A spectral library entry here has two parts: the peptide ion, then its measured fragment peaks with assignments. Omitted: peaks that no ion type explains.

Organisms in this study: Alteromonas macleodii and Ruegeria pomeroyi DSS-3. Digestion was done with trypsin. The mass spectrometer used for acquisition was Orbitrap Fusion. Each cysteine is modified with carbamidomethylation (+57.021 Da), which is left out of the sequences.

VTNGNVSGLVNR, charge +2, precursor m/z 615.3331
172.072;8 NG internal
173.129;20 a(2)+
175.119;16 y(1)+
183.113;6 b(2)-H2O+
201.123;15 b(2)+
216.099;7 TN internal
255.109;3 TNG-H2O internal
258.145;4 SGL internal
272.135;7 y(2)-NH3+
273.118;5 TNG internal
286.114;10 NGN internal
289.162;12 y(2)+
297.155;5 b(3)-H2O+
371.202;3 y(3)-NH3+
372.188;3 b(4)+
385.183;4 NGNV internal
387.161;3 TNGN internal
388.230;13 y(3)+
486.231;6 b(5)+
501.316;5 y(4)+
558.338;30 y(5)+
645.367;100 y(6)+
744.436;32 y(7)+
841.453;3 y(8)-NH3+
858.479;18 y(8)+
898.475;4 y(9)-NH3+
915.500;33 y(9)+
1012.516;9 y(10)-NH3+
1029.543;39 y(10)+
1113.567;4 y(11)-NH3+
1130.589;7 y(11)+
Est. probability: 99%

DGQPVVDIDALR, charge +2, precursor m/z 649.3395
158.092;3 y(1)-NH3+
169.133;35 PV-CO internal
173.055;22 b(2)+
175.119;19 y(1)+
186.087;5 GQ internal
187.071;2 DA internal
197.128;26 PV internal
201.123;3 DI-CO internal
229.117;4 DI internal
271.176;2 y(2)-NH3+
283.103;8 b(3)-H2O+
284.085;2 b(3)-NH3+
288.202;2 y(2)+
296.196;6 PVV internal
300.154;2 IDA internal
301.114;15 b(3)+
359.239;23 y(3)+
398.167;2 b(4)+
411.223;8 PVVD internal
415.182;2 DIDA internal
474.267;8 y(4)+
497.231;2 b(5)+
499.287;14 y(9)++
554.311;4 y(10)-H2O++
587.350;25 y(5)+
702.376;32 y(6)+
801.445;53 y(7)+
900.513;17 y(8)+
980.545;2 y(9)-NH3+
997.565;100 y(9)+
Est. probability: 99%

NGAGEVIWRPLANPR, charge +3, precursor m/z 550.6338
155.045;4 b(2)-NH3+
158.092;5 y(1)-NH3+
159.091;6 W immonium
172.072;36 b(2)+
175.119;20 y(1)+
185.165;11 VI-CO internal
201.123;17 EV-CO internal
213.160;5 VI internal
226.082;16 b(3)-NH3+
229.118;16 EV internal
243.109;18 b(3)+
255.145;39 y(2)-NH3+
258.109;4 AGE internal
272.172;31 y(2)+
286.139;12 GEV internal
342.202;4 EVI internal
369.186;6 y(3)-NH3+
412.249;6 y(7)++
505.288;27 y(8)++
561.830;43 y(9)++
611.364;56 y(10)++
667.387;45 y(6)+
675.884;13 y(11)++
695.391;7 y(12)-H2O++
704.396;100 y(12)++
739.914;31 y(13)++
768.425;29 y(14)++
806.462;9 y(7)-NH3+
992.542;17 y(8)-NH3+
1105.628;7 y(9)-NH3+
Est. probability: 99%